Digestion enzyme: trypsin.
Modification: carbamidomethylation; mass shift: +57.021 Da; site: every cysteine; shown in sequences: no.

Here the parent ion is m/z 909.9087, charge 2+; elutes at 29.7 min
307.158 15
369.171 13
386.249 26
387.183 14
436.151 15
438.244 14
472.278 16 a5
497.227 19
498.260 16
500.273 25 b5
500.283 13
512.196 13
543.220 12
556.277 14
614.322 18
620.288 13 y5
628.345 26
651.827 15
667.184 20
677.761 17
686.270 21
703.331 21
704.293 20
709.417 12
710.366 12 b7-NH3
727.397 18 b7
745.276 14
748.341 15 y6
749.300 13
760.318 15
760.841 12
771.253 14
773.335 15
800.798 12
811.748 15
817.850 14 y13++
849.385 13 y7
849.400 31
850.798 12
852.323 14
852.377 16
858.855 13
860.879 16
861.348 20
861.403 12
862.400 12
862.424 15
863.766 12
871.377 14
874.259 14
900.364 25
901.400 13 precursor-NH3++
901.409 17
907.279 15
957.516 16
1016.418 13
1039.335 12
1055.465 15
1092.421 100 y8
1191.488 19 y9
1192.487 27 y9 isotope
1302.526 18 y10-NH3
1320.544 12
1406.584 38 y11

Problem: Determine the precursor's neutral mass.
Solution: 1817.803 Da, where the mass equals 2 times (m/z − 1.00728).

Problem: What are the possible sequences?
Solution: IADISQVY[+79.9663]TQNAEMR
Match probability: 99%

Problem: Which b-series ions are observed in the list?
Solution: b5 and b7.